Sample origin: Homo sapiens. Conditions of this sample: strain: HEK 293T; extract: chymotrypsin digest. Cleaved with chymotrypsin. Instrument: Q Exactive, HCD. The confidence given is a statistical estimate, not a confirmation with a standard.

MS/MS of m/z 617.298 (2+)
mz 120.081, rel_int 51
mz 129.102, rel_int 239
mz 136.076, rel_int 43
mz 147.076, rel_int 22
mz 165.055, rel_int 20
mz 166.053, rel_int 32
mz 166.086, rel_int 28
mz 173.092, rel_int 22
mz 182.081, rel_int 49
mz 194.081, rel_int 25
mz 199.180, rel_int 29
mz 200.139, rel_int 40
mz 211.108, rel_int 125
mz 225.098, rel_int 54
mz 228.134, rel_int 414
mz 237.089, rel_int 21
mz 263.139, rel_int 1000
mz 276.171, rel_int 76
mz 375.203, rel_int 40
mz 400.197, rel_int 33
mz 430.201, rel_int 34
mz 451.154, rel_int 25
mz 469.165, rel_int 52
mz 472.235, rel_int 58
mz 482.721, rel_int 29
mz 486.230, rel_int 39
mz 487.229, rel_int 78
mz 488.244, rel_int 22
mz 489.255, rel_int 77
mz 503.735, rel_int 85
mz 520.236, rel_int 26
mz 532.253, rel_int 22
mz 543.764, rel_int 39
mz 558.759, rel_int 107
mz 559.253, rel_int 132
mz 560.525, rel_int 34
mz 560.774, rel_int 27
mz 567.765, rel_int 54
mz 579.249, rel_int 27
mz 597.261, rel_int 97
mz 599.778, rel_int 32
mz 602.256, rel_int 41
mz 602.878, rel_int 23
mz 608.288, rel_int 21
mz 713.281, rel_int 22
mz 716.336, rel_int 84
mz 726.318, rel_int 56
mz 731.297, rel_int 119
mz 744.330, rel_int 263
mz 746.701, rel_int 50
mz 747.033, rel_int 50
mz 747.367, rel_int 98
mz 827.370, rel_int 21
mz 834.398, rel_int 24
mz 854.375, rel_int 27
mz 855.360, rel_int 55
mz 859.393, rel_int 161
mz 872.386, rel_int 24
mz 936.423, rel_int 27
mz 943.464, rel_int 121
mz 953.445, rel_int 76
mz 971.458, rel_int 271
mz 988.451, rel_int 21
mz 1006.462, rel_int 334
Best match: VQFKEDSHPF
Est. probability: 0.99
Competing matches: none close
Modifications: none
Chemical formula: C57H80N14O17
Theoretical neutral mass: 1232.5826 Da
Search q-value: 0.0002
Protein match: Replication protein A 14 kDa subunit (RPA3, P35244)
Stretches of unproven order: none
Peak identities: 120.081 -> Imm-F; 166.086 -> y1; 200.139 -> a2; 211.108 -> b2-NH3; 225.098 -> SH internal; 228.134 -> b2; 263.139 -> y2; 276.171 -> FK internal; 375.203 -> b3; 400.197 -> y3; 430.201 -> y7++; 469.165 -> EDSH internal; 486.230 -> b8++; 487.229 -> y4; 503.735 -> y8++; 520.236 -> FKED internal; 558.759 -> y9-H2O++; 559.253 -> y9-NH3++; 567.765 -> y9++; 602.256 -> y5; 608.288 -> precursor-H2O++; 731.297 -> y6; 747.367 -> b6; 834.398 -> b7; 859.393 -> y7; 943.464 -> a8; 953.445 -> b8-H2O; 971.458 -> b8; 988.451 -> y8-H2O; 1006.462 -> y8